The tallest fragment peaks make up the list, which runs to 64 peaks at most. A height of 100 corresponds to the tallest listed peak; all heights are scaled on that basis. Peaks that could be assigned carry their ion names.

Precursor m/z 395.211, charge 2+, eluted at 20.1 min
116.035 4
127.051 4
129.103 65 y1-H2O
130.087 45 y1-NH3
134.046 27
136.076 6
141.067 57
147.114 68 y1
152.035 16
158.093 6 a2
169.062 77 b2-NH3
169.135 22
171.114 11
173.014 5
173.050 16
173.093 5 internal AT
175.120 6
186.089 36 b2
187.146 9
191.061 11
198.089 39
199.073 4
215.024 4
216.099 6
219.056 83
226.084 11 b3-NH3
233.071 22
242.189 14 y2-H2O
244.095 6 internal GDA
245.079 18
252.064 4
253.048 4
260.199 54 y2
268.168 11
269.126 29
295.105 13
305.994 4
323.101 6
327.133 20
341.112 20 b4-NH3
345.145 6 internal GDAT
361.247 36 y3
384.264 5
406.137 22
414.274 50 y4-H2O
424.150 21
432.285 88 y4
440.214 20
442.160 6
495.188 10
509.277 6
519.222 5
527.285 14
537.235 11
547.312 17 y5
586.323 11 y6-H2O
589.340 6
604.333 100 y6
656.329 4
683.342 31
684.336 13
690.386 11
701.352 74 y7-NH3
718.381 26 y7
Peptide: ANGDATLK
Estimated probability: 99%
Not ruled out: none
Formula: C32H56N10O13
Share of listed intensity explained: 56%

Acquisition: Species: Homo sapiens. Proteolytic enzyme: trypsin. MS/MS fragmentation: HCD.